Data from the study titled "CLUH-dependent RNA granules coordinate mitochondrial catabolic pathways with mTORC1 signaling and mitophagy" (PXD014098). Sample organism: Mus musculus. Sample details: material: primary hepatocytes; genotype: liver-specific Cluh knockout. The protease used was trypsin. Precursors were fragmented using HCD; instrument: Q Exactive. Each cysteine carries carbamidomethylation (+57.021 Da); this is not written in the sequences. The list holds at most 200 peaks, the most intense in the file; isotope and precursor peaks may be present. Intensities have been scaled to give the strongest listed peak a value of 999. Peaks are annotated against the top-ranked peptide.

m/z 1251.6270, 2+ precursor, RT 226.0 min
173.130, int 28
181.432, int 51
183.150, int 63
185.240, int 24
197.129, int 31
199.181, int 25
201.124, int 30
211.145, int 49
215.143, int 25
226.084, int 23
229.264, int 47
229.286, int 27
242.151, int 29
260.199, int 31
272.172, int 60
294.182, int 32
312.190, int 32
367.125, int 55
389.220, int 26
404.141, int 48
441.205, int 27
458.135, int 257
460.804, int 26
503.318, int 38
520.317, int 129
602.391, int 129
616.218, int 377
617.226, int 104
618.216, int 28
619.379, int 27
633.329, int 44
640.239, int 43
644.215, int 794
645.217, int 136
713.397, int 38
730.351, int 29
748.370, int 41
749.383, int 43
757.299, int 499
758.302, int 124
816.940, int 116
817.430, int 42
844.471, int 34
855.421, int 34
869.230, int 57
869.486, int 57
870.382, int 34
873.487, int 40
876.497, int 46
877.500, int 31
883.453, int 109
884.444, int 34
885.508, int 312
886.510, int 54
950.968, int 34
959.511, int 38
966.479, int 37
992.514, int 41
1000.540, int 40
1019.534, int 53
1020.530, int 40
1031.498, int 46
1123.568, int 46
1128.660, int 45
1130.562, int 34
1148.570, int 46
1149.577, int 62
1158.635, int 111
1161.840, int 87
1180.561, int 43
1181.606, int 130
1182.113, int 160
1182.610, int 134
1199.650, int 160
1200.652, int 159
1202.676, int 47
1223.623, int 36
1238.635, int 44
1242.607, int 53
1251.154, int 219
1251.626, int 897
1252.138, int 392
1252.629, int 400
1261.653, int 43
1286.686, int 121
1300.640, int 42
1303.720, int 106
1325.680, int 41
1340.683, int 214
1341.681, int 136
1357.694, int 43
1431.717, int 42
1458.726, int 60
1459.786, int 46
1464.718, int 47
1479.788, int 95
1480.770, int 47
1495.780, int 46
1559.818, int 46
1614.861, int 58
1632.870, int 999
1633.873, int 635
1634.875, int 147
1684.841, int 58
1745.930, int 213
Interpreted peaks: 503.318 y4, 602.391 y5 +V, 885.508 y8 +PAD, 1202.676 y11 +GFL, 1303.720 y12 +T, 1632.870 y15 +PTM, 816.940 y15^2, 873.487 y16^2 +L, 458.135 b4, 644.215 b5 +W, 757.299 b6 +L, 870.382 b7 +L, 1286.686 y12-NH3, 1614.861 y15-H2O, 616.218 a5, 1242.607 parent-H2O^2, 1251.626 parent^2, 183.150 internal LP-CO, 211.145 internal LP, 294.182 internal LPT-H2O, 312.190 internal LPT, 404.141 internal CGW, 617.226 a5 13C, 645.217 b5 13C, 758.302 b6 13C, 886.510 y8 13C, 1252.138 parent^2 13C, 1252.629 parent^2 13C2, 1633.873 y15 13C, 1634.875 y15 13C2
Peptide candidates:
#1 [-17.0265]-QECGWLLPTMTGFLPADVKLDK (fairly confident)
Modified residues: cyclisation to pyroglutamate on the N-terminus; Calculated monoisotopic mass: 2501.2335 Da; Precursor error: +2.4 ppm; Share of listed intensity explained: 61%; From protein: Carboxylesterase 1F (Ces1f, Q91WU0); Neutral mass: 2501.239 Da; Residues whose order the peaks leave open: Q1-G4, P8-M10, G12-L14, P15-D17, K19-K22